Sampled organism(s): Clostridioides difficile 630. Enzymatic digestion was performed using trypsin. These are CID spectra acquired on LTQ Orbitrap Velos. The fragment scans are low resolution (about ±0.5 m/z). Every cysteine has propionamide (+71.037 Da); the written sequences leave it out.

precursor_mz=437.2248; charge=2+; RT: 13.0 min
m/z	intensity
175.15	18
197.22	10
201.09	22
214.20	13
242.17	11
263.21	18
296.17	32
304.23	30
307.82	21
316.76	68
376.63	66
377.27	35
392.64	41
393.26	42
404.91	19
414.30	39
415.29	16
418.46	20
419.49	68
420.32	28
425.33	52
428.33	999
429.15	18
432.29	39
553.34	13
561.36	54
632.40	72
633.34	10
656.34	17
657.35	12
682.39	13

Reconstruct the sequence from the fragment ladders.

The neutral mass is 872.435 Da for the 2+ precursor at m/z 437.2248.

y ions in order from the C-terminus, measured from water plus a proton (19.018):
y1 175.15: +156.13 = R
y2 304.23: +129.08 = E
y3 432.29: +128.06 = K/Q
y4 561.36: +129.07 = E
y5 632.40: +71.04 = A
Spacing between the final y ion and MH+: 241.04 = a gap, perhaps K/Q + L/I

These singly charged ions give only part of the sequence: (241.04 Da)AE(K/Q)ER.

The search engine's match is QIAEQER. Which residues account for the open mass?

QI accounts for the 241.04 gap (calc. 241.143).
Its calculated mass is 872.435 Da, and the precursor gives 872.435.

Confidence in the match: secure
Assigned peaks: y1 175.15 | b3-NH3 296.17 | y2 304.23 | y5 2+ 316.76 | b4-NH3 425.33 | precursor-H2O 2+ 428.33 | y3 432.29 | y4 561.36 | y5 632.40 | y5 M+1 633.34